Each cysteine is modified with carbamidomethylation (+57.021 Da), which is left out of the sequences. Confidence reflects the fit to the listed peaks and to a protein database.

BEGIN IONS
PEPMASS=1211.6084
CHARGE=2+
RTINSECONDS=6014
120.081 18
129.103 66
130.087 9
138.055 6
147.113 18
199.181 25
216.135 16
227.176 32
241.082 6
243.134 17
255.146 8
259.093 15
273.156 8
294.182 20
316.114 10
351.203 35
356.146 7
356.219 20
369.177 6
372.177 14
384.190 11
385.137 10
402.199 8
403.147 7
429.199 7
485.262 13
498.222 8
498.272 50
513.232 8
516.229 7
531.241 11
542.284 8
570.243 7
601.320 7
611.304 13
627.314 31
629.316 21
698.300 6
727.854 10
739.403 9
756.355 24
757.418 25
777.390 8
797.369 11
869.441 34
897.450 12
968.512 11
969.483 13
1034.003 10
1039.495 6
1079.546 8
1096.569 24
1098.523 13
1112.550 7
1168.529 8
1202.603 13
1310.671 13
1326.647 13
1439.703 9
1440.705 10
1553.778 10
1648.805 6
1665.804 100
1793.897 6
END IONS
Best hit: LLEEGSKPEEVDQVLEEFGFK [near certain, 99%]
Molecular formula: C109H168N24O38; Error: +2.9 ppm; Matched intensity: 90%; Cleavages seen: 17 of 20; Observed mass: 2421.202 Da; Order taken from the database: P8-E9, V11-D12
Ions assigned:
| m/z | ion |
|---|---|
| 1665.804 | y14 |
| 129.103 | y1-H2O |
| 498.272 | y4 |
| 351.203 | y3 |
| 869.441 | y7 |
| 227.176 | b2 |
| 627.314 | y5 |
| 757.418 | b7 |
| 199.181 | a2 |
| 756.355 | y6 |
| 1096.569 | y9 |
| 629.316 | b6 |
| 294.182 | y2 |
| 356.219 | b3 |
| 120.081 | Imm-F |
| 147.113 | y1 |
| 243.134 | internal-LE |
| 216.135 | internal-SK |
| 259.093 | internal-EE |
| 372.177 | internal-LEE |
| 1310.671 | y11 |
| 1326.647 | b12 |
| 969.483 | y17++ |
| 1202.603 | parent-H2O++ |
| 1098.523 | y19++ |
| 485.262 | b4 |
| 611.304 | b6-H2O |
| 897.450 | y15++ |
| 968.512 | y8 |
| 1440.705 | y12 M+1 |
| 316.114 | internal-EEG |
| 1553.778 | b14 |
| 1034.003 | y18++ |
| 727.854 | b13++ |
| 130.087 | y1-NH3 |
| 739.403 | b7-H2O |
| 1439.703 | y12 |
| 402.199 | internal-EGSK |
| 1079.546 | y9-NH3 |
| 255.146 | internal-GSK-H2O |
| 777.390 | b14++ |
| 273.156 | internal-GSK |
| 542.284 | b5 |
| 1112.550 | b10 |
| 601.320 | a6 |
| 356.146 | internal-PEE |
| 570.243 | internal-PEEVD |
| 403.147 | internal-EEGS |
| 429.199 | internal-LEEG |
| 1793.897 | y15 |
| 698.300 | internal-PEEVDQ |
| 241.082 | internal-EE-H2O |

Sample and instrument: The sample analysed here came from Homo sapiens. Fragmentation was done with HCD.